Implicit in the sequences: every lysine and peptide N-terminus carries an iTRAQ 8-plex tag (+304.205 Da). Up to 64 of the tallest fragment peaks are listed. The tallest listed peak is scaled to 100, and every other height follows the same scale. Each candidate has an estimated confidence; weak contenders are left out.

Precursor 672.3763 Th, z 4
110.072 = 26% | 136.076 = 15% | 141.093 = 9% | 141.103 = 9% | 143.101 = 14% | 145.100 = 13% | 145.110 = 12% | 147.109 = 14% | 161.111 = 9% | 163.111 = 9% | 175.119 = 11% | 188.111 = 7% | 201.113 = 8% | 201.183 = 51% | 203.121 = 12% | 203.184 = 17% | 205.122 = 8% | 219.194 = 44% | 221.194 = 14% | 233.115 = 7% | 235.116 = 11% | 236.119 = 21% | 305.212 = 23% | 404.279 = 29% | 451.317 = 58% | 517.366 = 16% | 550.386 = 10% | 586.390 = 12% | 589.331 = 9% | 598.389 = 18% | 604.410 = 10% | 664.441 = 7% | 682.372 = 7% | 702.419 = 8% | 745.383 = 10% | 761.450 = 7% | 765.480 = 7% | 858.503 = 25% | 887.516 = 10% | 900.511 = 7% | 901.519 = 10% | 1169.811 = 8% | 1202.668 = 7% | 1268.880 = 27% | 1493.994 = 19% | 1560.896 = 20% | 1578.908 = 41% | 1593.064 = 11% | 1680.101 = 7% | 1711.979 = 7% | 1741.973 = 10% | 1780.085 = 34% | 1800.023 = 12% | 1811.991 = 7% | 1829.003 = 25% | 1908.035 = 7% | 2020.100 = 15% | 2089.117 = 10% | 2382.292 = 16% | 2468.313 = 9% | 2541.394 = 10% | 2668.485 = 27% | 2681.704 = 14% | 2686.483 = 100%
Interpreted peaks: 136.076 = imm Y, 305.212 = intact tag, 451.317 = y1, 598.389 = y2, 702.419 = b3, 761.450 = y3, 858.503 = y4, 1560.896 = b8-18, 1578.908 = b8, 1741.973 = b9, 1811.991 = b10-17, 1829.003 = b10, 1908.035 = b11-18, 2089.117 = b12, 2686.483 = precursor
Ranked matches:
1. QRP[Oxidation]SEIKDYSPYFK (70%)
2. anything else (30%)
Neutral mass: 2685.476 Da

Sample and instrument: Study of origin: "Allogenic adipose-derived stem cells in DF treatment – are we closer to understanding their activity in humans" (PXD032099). The sample analysed here came from Homo sapiens. Recorded for this sample: material: wound scraping; clinical group: neuropathic diabetic foot ulcer. Protein cleavage by trypsin. Mass spectrometer: Q Exactive. The peak lists were processed by MaxQuant, which moves fragments of known charge to their 1+ m/z.